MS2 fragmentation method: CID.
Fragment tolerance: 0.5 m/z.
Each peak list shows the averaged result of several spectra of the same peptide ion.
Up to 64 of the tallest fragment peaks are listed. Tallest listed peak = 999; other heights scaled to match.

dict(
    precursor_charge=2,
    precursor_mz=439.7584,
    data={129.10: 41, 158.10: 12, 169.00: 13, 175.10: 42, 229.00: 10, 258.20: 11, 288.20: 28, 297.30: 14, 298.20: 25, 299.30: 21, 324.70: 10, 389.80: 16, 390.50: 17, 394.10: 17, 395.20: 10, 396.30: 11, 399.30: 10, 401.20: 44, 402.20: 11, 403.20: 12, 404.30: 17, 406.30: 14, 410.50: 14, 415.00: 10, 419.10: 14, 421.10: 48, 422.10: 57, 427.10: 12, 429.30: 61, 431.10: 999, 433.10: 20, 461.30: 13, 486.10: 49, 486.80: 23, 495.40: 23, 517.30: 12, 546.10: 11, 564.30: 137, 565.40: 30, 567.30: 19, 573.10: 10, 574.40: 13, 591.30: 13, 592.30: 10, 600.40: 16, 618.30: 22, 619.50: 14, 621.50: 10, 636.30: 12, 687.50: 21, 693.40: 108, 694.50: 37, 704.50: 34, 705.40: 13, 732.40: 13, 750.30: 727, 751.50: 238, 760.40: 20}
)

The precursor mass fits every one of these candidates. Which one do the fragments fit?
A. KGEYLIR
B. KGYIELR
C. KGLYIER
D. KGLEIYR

A, sequence KGEYLIR. Per candidate, the matched b and y ions number 8 for A, 6 for B, 6 for C and 5 for D.

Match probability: 99%
Ions assigned:
175.10 → y1
288.20 → y2
401.20 → y3
564.30 → y4
693.40 → y5
750.30 → y6
704.50 → b6
298.20 → b3-NH3
687.50 → b6-NH3
431.10 → precursor-H2O²⁺
402.20 → y3 M+1
565.40 → y4 M+1
694.50 → y5 M+1
705.40 → b6 M+1